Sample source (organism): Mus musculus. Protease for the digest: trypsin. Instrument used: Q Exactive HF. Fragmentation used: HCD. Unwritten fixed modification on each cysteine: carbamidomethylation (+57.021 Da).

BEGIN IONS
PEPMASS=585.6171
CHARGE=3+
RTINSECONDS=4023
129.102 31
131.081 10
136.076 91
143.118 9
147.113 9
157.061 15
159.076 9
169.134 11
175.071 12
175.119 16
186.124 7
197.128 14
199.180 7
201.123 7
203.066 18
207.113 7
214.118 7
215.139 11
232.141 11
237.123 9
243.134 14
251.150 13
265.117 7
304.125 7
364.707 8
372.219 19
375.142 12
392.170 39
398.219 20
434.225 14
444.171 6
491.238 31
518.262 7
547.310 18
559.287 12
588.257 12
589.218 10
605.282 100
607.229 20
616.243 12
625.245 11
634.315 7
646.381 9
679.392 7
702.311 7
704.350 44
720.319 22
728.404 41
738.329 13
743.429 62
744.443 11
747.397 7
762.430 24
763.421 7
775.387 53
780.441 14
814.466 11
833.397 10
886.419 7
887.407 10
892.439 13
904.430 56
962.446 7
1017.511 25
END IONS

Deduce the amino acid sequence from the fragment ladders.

Precursor: m/z 585.6171; charge: 3+; neutral mass: 1753.829 Da.

In the y series, reading runs from the C-terminus and begins at water plus a proton (19.018):
y1 175.119: +156.101 = R
y2 232.141: +57.022 = G
y3 392.170: +160.029 = C(+57.02)
y4 491.238: +99.068 = V
y5 605.282: +114.044 = N
y6 704.350: +99.068 = V
y7 775.387: +71.037 = A
y8 904.430: +129.043 = E
y9 1017.511: +113.081 = L/I
Remainder from the last y ion to MH+: 737.33 = a gap (residues unknown)

b series read N-terminus first; origin at a proton (1.007):
b2 203.066: +202.059 = a gap, perhaps A + M, or D + S
b? 625.245: +422.179 = a gap (residues unknown)
b? 738.329: +113.084 = L/I

These steps get as far as <202.059><422.179>LLEAVNVCGR, leaving the gaps open. Read L as L or I.

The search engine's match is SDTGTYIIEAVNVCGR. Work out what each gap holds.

- SD: calculated 202.059, observed 202.059
- TGTY: calculated 422.180, observed 422.179
Peptide mass: 1753.830 Da (calculated).

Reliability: confident, 99%
Peak labels: 605.282 y5; 136.076 immonium Y; 904.430 y8; 775.387 y7; 704.350 y6; 392.170 y3; 491.238 y4; 1017.511 y9; 720.319 b7-H2O; 607.229 b6-H2O; 203.066 b2; 175.119 y1; 243.134 internal-IE; 738.329 b7; 175.071 a2; 588.257 y5-NH3; 375.142 y3-NH3; 232.141 y2; 625.245 b6; 215.139 internal-IE-CO; 131.081 internal-TG-CO; 887.407 y8-NH3; 833.397 b8-H2O; 159.076 internal-TG; 237.123 internal-TY-CO; 186.124 internal-VN-CO; 265.117 internal-TY; 886.419 y8-H2O; 518.262 y14 3+; 214.118 internal-VN; 962.446 b9-H2O; 444.171 b5-H2O
Further peaks fit a co-eluting peptide: IHFPLATYAPVISAEK [z=3] - 147.113 y1; 251.150 b2; 398.219 b3; 434.225 y4; 547.310 y5; 646.381 y6; 679.392 b6; 743.429 y7; 780.441 b7; 814.466 y8